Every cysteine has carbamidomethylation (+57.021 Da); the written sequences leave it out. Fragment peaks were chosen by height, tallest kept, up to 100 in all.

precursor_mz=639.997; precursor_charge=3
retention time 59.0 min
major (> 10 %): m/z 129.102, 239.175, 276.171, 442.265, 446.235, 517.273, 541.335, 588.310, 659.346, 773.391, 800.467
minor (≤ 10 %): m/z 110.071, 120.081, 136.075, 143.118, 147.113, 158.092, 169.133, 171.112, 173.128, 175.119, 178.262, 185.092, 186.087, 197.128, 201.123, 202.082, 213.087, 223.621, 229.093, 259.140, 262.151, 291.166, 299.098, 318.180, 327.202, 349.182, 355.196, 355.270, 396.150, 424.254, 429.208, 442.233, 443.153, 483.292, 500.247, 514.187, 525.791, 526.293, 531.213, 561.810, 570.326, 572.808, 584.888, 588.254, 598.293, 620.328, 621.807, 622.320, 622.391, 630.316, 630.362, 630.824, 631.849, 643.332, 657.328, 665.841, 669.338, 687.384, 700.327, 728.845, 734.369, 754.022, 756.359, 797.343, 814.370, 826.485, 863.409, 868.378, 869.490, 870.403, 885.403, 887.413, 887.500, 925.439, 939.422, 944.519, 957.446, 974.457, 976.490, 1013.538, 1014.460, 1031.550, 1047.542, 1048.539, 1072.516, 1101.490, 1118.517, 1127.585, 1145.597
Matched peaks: {"175.119": "y1 +R", "262.151": "y2 +S", "349.182": "y3 +S", "446.235": "y4 +P", "223.621": "y4++", "517.273": "y5 +A", "259.140": "y5++", "588.310": "y6 +A", "659.346": "y7 +A", "773.391": "y8 +N", "974.457": "y10 +SN", "1118.517": "y12 +SG", "171.112": "b2 +GL", "318.180": "b3 +F", "630.362": "b6 +KPS", "687.384": "b7 +G", "800.467": "b8 +I", "887.500": "b9 +S", "944.519": "b10 +G", "1031.550": "b11 +S", "1145.597": "b12 +N", "630.316": "b13++ +N", "665.841": "b14++ +A", "158.092": "y1-NH3", "429.208": "y4-NH3", "500.247": "y5-NH3", "756.359": "y8-NH3", "870.403": "y9-NH3", "957.446": "y10-NH3", "1014.460": "y11-NH3", "1101.490": "y12-NH3", "869.490": "b9-H2O", "1013.538": "b11-H2O", "1127.585": "b12-H2O", "621.807": "b13-NH3++", "657.328": "b14-NH3++", "143.118": "a2", "173.128": "IS-CO internal", "185.092": "PS internal", "186.087": "NA internal", "201.123": "IS internal", "202.082": "SN internal", "229.093": "NN internal", "276.171": "FK internal", "355.196": "PSGI internal", "442.233": "PSGIS internal", "120.081": "imm F"}
ID: GLFKPSGISGSNNAAAPSSR
Assignment confidence: 99%
Share of listed intensity explained: 69%; Bonds covered: 16 of 19; Protein: Serine/threonine-protein kinase HAL5 (HAL5, P38970); Position in protein: 24-43; Species: Saccharomyces cerevisiae; Observed mass: 1916.969 Da; Residues whose order the peaks leave open: G1-L2, K4-S6

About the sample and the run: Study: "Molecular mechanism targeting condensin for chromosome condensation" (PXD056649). The analysed material came from Saccharomyces cerevisiae. Digestion enzyme: trypsin. MS used: Orbitrap Fusion Lumos.